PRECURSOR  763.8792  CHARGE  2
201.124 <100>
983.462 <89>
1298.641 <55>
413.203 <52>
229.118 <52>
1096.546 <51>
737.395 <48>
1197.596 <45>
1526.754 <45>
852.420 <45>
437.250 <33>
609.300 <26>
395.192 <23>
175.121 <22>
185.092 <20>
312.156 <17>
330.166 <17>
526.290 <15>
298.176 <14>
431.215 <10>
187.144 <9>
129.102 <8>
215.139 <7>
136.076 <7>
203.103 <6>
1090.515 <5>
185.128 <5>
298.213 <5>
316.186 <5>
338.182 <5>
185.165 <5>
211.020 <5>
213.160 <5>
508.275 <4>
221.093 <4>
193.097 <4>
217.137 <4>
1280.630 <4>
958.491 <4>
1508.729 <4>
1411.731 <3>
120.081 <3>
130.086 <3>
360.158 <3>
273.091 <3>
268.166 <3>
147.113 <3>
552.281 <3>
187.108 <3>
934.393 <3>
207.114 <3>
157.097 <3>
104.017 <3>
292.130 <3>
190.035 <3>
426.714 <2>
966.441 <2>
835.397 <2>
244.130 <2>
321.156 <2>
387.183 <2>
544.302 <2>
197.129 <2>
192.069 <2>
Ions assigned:
* 175.121 = y1
* 338.182 = y2
* 437.250 = y3
* 552.281 = y4
* 609.300 = y5
* 737.395 = y6
* 852.420 = y7
* 426.714 = y7^2
* 983.462 = y8
* 1096.546 = y9
* 1197.596 = y10
* 1298.641 = y11
* 1411.731 = y12
* 229.118 = b2
* 330.166 = b3
* 431.215 = b4
* 544.302 = b5
* 1090.515 = b10
* 321.156 = y2-NH3
* 835.397 = y7-NH3
* 966.441 = y8-NH3
* 1280.630 = y11-H2O
* 312.156 = b3-H2O
* 413.203 = b4-H2O
* 526.290 = b5-H2O
* 201.124 = a2
* 1526.754 = parent
* 185.092 = int(TT-H2O)
* 187.144 = int(IT-CO)
* 197.129 = int(IT-H2O)
* 203.103 = int(TT)
* 215.139 = int(IT)
* 244.130 = int(DK)
* 298.176 = int(ITT-H2O)
* 316.186 = int(ITT)
* 360.158 = int(LMD)
* 136.076 = imm. Y
ID: DITTLMDKGDVYR
Probability: 99%
Competing matches: none found
Mods: none; Intensity explained: 88%; Cleavages seen: 12 of 12; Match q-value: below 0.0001; Protein: Adenine phosphoribosyltransferase (apt, O34443); Location: 22-34; Observed mass: 1525.744 Da

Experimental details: Taxon: Bacillus subtilis subsp. subtilis str. 168. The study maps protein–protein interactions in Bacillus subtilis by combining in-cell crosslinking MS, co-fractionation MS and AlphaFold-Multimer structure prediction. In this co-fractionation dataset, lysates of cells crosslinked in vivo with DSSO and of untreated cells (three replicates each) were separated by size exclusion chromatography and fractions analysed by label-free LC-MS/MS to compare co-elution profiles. Sample details: strain: 168. Proteins were cut into peptides with trypsin. Mass spectrometer used: Q Exactive.